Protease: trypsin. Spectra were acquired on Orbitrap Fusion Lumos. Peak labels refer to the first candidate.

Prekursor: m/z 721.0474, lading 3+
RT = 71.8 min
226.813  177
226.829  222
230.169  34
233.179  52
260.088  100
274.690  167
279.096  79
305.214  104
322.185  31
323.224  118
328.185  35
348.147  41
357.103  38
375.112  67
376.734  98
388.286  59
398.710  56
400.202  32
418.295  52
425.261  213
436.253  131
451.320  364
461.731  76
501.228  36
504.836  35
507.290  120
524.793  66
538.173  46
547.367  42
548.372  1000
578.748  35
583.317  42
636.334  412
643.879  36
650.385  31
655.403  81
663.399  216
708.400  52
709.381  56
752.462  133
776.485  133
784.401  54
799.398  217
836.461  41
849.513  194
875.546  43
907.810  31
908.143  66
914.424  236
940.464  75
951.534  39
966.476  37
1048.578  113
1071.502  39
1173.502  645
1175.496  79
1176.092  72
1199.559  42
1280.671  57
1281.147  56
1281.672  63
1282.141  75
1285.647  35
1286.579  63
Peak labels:
* 451.32 = y1
* 548.37 = y2
* 274.69 = y2^2
* 663.40 = y3
* 776.49 = y4
* 875.55 = y5
* 436.25 = b1
* 507.29 = b2
* 636.33 = b3
* 799.40 = b4
* 914.42 = b5
* 1173.50 = b8
* 1286.58 = b9
* 260.09 = internal DSG
* 279.10 = internal YD
* 328.19 = internal DIV
* 375.11 = internal DSGD
* 305.21 = whole tag
Shortlist:
- (+304.21)-MAEYDSGDIVIDPK(+304.21)	0.99
Formula: C83[13C]14H155N17[15N]4O31S; Cleavages seen: 11 of 13; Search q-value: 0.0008; Stretches of unproven order: S6-D8